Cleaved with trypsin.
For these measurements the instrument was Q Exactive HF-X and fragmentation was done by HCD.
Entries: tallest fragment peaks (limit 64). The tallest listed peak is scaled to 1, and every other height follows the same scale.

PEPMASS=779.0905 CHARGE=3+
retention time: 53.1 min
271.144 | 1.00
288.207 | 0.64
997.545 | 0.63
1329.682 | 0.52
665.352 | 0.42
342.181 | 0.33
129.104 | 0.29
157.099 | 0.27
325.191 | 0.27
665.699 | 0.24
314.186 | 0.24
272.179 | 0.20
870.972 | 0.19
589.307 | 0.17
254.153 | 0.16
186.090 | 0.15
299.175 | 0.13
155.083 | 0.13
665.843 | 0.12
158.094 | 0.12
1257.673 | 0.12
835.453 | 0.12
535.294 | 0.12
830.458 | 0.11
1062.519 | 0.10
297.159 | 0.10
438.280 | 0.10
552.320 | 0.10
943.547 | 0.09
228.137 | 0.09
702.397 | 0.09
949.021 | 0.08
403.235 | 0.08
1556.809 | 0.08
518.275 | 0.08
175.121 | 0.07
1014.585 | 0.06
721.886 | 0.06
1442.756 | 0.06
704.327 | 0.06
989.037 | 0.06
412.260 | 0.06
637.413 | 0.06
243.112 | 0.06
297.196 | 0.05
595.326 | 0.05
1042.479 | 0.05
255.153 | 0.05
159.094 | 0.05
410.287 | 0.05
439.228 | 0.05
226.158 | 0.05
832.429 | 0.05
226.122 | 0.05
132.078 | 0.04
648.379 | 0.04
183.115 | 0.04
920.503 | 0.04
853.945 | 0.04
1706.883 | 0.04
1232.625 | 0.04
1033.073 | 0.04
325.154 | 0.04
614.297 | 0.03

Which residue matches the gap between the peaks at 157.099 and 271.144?
Observed difference: 114.045. Matching residue: asparagine (N). Residue mass: 114.043.

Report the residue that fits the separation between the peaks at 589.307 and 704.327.
Gap 115.020: aspartate (D), residue mass 115.027.

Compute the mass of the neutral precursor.
2334.250 Da = 3 × (m/z − 1.00728).

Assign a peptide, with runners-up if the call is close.
GVNAPGVAINLPGITEKDADDIR
Certainty: confident, 99%

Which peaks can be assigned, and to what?
271.144 = b3 | 288.207 = y2 | 997.545 = y19++ | 1329.682 = y12 | 342.181 = b4 | 129.104 = a2 | 157.099 = b2 | 325.191 = int NLP | 314.186 = a4 | 870.972 = y16++ | 589.307 = y5 | 254.153 = int PGV | 186.090 = int NA | 299.175 = int AIN | 155.083 = int PG | 158.094 = y1-NH3 | 835.453 = y15++ | 1062.519 = y9 | 438.280 = int INLP | 552.320 = int PGVAIN | 228.137 = int IN | 949.021 = y18++ | 403.235 = y3 | 1556.809 = y14 | 175.121 = y1 | 721.886 = y13++ | 1442.756 = y13 | 704.327 = y6 | 989.037 = y19-NH3++ | 412.260 = int AINL | 595.326 = b7 | 832.429 = y7 | 226.122 = int APG | 920.503 = y17++ | 1232.625 = y11 | 325.154 = b4-NH3
Likely also present: WIDQALQLATQNR, 2+, precursor 778.92. Ions: 518.275 = y4 | 614.297 = b5 | 702.397 = y6 | 830.458 = y7 | 943.547 = y8 | 1014.585 = y9 | 1257.673 = y11